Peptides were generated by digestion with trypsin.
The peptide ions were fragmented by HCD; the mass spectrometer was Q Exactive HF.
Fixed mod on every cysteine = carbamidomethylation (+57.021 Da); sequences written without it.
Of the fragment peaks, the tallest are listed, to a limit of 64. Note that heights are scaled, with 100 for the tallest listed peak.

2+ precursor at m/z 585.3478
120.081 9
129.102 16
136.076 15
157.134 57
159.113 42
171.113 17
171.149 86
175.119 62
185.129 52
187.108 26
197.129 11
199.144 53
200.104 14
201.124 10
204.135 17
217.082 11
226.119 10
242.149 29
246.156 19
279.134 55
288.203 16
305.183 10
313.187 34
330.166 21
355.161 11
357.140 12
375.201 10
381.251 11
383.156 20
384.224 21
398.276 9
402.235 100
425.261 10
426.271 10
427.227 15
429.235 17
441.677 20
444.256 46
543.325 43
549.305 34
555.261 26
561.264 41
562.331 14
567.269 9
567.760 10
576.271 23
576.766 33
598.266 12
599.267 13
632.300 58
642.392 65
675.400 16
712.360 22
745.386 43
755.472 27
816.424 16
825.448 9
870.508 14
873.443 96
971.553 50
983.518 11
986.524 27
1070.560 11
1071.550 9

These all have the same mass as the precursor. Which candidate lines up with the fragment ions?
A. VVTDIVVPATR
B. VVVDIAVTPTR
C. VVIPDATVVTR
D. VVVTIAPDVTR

Option A, VVTDIVVPATR. Matched b and y ions stand at 8 for A, 3 for B, 3 for C and 3 for D.

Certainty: 0.99
What each peak is:
ion	m/z
a2	171.149
y6	642.392
y1	175.119
b2	199.144
y9	971.553
y4	444.256
y5	543.325
y6-NH3(2+)	313.187
y7	755.472
TDI internal	330.166
VTDI internal	429.235
y4-NH3	427.227
y8	870.508
Probably mixed in: VSGTLYFPTGK (2+), giving b2 187.108, y2 204.135, y3 305.183, y4 402.235, y5 549.305, y7 825.448, y9 983.518